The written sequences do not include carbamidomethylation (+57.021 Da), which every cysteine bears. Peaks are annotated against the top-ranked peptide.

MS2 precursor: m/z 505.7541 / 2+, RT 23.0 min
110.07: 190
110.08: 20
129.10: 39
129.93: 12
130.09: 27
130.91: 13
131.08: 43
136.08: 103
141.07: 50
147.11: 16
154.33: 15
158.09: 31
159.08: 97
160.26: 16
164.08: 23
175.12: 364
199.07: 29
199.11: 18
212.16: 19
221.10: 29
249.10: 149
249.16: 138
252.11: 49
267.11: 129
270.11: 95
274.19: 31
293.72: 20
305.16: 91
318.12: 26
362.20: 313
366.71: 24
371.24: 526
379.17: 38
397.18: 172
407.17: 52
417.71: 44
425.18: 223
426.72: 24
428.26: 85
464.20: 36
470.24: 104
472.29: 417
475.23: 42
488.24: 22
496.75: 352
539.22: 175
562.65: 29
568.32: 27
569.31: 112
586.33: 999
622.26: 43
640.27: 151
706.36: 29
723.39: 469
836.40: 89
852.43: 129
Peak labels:
ion	m/z
imm. H	110.07
a2	131.08
b2-H2O	141.07
y1-NH3	158.09
b2	159.08
y1	175.12
int TP	199.11
int EH-H2O	249.10
int HN	252.11
int EH	267.11
b3-H2O	270.11
y2	274.19
y6++	362.20
y3	371.24
a4	397.18
b4-H2O	407.17
y7-H2O++	417.71
b4	425.18
y7++	426.72
y8++	470.24
y4	472.29
prec-H2O++	496.75
b5	539.22
y5-H2O	568.32
y5-NH3	569.31
y5	586.33
b6-H2O	622.26
b6	640.27
y6-NH3	706.36
y6	723.39
y7	852.43
Possible peptides:
1. ASEHNTPVR (0.99)
Mods: none | Elemental formula: C41H67N15O15 | Calculated monoisotopic mass: 1009.4941 Da | Explained intensity: 85% | Backbone bonds with an ion: 8 of 8 | Protein: Tyrosine-protein phosphatase non-receptor type 12 (PTPN12, Q05209) | Location: 688-696 | Species: Homo sapiens | Neutral mass: 1009.494 Da

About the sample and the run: The sample originates from Homo sapiens. Fragmentation used: HCD.